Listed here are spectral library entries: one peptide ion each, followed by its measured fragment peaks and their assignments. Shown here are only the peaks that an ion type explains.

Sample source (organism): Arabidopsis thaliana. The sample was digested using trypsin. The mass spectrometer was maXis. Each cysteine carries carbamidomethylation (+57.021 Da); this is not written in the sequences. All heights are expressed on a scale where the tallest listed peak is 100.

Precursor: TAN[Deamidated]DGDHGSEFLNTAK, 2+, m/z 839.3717
218.151   10 <y2>
319.200   7 <y3>
403.109   6 <internal N[Deamidated]DGD>
403.146   11 <b4>
433.237   17 <y4>
552.277   13 <y10++>
575.193   6 <b6>
638.302   14 <y12++>
686.804   6 <y13-H2O++>
693.399   10 <y6>
695.816   27 <y13++>
696.317   32 <y13++ 13C>
712.253   21 <b7>
721.790   8 <b14-H2O++>
730.800   6 <b14++>
744.811   8 <y14-NH3++>
753.329   100 <y14++>
769.279   6 <b8>
779.837   10 <y15-H2O++>
830.361   61 <precursor-H2O++>
909.470   10 <y8>
966.493   37 <y9>
985.343   7 <b10>
1103.548   13 <y10>
1359.540   8 <b13>
Match confidence: near certain, 99%